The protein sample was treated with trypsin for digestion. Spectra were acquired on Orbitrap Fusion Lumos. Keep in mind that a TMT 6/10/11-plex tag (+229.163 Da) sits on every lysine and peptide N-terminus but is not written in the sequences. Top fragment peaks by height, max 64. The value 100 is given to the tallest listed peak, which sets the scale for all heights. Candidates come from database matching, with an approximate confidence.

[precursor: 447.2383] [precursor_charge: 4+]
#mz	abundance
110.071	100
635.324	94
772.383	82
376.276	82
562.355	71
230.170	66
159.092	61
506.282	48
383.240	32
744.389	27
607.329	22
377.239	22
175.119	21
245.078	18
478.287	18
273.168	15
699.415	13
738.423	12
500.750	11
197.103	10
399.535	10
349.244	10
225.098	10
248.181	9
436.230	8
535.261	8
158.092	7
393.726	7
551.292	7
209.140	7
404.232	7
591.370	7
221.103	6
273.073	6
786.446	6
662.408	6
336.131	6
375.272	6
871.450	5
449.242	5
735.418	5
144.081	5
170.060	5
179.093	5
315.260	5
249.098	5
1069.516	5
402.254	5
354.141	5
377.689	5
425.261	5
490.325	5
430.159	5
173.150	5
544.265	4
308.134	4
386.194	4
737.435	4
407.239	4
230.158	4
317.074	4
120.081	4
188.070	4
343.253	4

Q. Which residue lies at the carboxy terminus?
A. It is lysine (K).

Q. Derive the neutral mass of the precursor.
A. Subtract 1.00728 from the m/z and multiply the result by 4: 1784.924 Da.

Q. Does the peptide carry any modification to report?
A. Modifications to report: none.

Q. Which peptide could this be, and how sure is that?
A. FEEHVESHWK (prob. 0.99)

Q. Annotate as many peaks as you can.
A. 110.071: imm H, 120.081: imm F, 159.092: imm W, 197.103: SH-CO internal, 225.098: SH internal, 230.170: tag ion, 273.168: y2-NH3 2+, 336.131: ESH-H2O internal, 349.244: a1, 354.141: ESH internal, 376.276: y1, 377.239: b1, 377.689: b4-H2O 2+, 393.726: y4 2+, 436.230: b5 2+, 449.242: y5-H2O 2+, 478.287: a2, 500.750: b6 2+, 506.282: b2, 535.261: b7-H2O 2+, 544.265: b7 2+, 562.355: y2, 607.329: a3, 635.324: b3, 699.415: y3, 744.389: a4, 772.383: b4, 786.446: y4, 871.450: b5, 1069.516: b7-H2O

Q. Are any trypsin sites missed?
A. None present.

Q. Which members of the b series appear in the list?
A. b1, b2, b3, b4, b5, b6 and b7.

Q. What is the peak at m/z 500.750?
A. Identity of m/z 500.750: b6 2+ - the first 6 residues (FEEHVE), charge 2+.